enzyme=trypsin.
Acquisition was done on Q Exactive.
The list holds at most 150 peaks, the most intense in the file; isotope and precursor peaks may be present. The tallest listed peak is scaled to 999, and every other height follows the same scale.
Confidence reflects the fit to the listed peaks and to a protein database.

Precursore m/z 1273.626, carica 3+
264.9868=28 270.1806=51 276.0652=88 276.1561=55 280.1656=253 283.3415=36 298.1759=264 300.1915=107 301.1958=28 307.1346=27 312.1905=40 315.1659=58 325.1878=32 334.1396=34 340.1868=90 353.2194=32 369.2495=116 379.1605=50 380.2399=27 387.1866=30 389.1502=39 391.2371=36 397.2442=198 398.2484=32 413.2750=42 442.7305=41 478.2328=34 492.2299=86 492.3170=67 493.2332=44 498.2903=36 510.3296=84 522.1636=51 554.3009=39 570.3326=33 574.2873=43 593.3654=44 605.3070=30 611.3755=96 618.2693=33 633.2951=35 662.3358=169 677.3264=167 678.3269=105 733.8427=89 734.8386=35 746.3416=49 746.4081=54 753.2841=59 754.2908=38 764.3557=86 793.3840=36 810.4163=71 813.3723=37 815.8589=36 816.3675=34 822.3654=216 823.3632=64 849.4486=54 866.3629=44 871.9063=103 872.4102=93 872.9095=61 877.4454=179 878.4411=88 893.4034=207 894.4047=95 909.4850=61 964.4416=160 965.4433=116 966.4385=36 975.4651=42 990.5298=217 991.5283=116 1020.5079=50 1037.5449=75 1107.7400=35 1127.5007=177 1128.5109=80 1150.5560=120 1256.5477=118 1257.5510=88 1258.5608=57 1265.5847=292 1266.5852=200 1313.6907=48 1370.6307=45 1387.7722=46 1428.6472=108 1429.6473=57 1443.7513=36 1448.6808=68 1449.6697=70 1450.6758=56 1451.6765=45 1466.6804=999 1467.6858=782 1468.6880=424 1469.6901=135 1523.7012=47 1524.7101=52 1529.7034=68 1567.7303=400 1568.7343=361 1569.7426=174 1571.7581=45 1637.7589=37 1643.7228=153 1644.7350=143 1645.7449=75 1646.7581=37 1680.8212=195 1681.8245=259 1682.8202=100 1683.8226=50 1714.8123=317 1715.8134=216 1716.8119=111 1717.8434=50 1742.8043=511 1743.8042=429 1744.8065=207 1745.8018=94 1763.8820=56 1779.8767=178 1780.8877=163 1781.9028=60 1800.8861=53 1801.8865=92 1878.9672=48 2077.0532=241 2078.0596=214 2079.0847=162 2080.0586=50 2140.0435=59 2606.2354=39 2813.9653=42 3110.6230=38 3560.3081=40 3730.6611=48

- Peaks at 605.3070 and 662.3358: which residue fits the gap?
  Spacing 57.0288 -> glycine (G), residue mass 57.0215.

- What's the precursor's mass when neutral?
  3817.856 Da [(m/z − 1.00728) × 3].

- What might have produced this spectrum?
  LYREDSILC(+57.02)DYTNVPTVVLTPLEYAAC(+57.02)GLSEEK [firm, 99%]

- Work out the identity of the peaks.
  276.0652: C(+57.02)D internal
276.1561: y2
280.1656: VPT-H2O internal
298.1759: VPT internal
300.1915: TVV internal
301.1958: TVV internal 13C
312.1905: LTP internal
315.1659: TNV internal
340.1868: PLE internal
379.1605: YTN internal
387.1866: y3-H2O
389.1502: LC(+57.02)D internal
397.2442: VPTV internal
398.2484: VPTV internal 13C
413.2750: TVVL internal
478.2328: YTNV internal
492.2299: y4
493.2332: y4 13C
510.3296: PTVVL internal
574.2873: PLEYA internal
605.3070: y5
611.3755: PTVVLT internal
633.2951: b10++
662.3358: y6
677.3264: b5
678.3269: b5 13C
733.8427: y13++
746.3416: b6-H2O
764.3557: b6
813.3723: b13-H2O++
822.3654: y7
823.3632: y7 13C
849.4486: a7
871.9063: b14++
872.4102: b14++ 13C
872.9095: b14++ 13C2
877.4454: b7
878.4411: b7 13C
893.4034: y8
894.4047: y8 13C
964.4416: y9
965.4433: y9 13C
966.4385: y9 13C2
990.5298: b8
991.5283: b8 13C
1127.5007: y10
1128.5109: y10 13C
1150.5560: b9
1256.5477: y11
1257.5510: y11 13C
1258.5608: y11 13C2
1265.5847: b10
1266.5852: b10 13C
1428.6472: b11
1429.6473: b11 13C
1448.6808: y13-H2O
1449.6697: y13-NH3
1450.6758: y13-NH3 13C
1451.6765: y13-NH3 13C2
1466.6804: y13
1467.6858: y13 13C
1468.6880: y13 13C2
1469.6901: y13 13C3
1529.7034: b12
1567.7303: y14
1568.7343: y14 13C
1569.7426: y14 13C2
1571.7581: y28++
1643.7228: b13
1644.7350: b13 13C
1645.7449: b13 13C2
1646.7581: b13 13C3
1680.8212: y15
1681.8245: y15 13C
1682.8202: y15 13C2
1683.8226: y15 13C3
1714.8123: a14
1715.8134: a14 13C
1716.8119: a14 13C2
1742.8043: b14
1743.8042: b14 13C
1744.8065: b14 13C2
1745.8018: b14 13C3
1779.8767: y16
1780.8877: y16 13C
1781.9028: y16 13C2
1878.9672: y17
2077.0532: y19
2078.0596: y19 13C

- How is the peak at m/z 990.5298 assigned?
  The ion observed at m/z 990.5298 is b8. It represents the first 8 residues (LYREDSIL), charge 1+.

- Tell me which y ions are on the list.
  y2, y4, y5, y6, y7, y8, y9, y10, y11, y13, y14, y15, y16, y17, y19 and y28.

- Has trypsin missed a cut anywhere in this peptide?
  Uncut after R3; total 1.

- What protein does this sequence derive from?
  Thioredoxin reductase 1, cytoplasmic (LOC127358961, A0A8P4K6V0), residues 381 to 413.